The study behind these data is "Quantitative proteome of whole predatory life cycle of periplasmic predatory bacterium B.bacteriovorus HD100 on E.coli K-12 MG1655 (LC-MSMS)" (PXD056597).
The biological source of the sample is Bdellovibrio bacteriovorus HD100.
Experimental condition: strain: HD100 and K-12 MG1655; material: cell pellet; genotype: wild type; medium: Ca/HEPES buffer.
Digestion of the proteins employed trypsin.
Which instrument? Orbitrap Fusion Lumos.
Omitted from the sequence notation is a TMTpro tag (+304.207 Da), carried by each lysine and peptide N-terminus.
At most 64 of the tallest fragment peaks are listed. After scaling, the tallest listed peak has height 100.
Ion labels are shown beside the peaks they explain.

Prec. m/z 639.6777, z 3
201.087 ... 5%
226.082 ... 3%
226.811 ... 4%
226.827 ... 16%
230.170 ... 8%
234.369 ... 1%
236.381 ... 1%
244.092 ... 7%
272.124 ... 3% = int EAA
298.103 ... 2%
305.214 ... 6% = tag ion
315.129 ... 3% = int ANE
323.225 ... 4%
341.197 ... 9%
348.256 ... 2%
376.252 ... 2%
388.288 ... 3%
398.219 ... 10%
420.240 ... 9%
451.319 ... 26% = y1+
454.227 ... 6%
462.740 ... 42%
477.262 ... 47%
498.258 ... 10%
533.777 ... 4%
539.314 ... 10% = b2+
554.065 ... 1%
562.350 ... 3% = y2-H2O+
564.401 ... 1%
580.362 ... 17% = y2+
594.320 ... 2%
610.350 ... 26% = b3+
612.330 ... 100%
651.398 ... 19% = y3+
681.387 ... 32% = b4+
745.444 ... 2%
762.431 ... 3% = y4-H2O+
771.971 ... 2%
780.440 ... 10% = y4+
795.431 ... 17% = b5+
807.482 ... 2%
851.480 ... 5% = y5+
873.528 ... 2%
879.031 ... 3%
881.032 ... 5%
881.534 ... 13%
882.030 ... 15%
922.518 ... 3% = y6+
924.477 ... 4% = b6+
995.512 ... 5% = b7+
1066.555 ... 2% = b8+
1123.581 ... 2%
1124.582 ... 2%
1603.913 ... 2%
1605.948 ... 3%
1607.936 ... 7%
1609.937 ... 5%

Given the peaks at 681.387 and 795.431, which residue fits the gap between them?
The observed gap, 114.044, agrees with the residue mass of asparagine (N), 114.043.

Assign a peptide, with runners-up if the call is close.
{"YAAANEAAAEAEK": 0.99}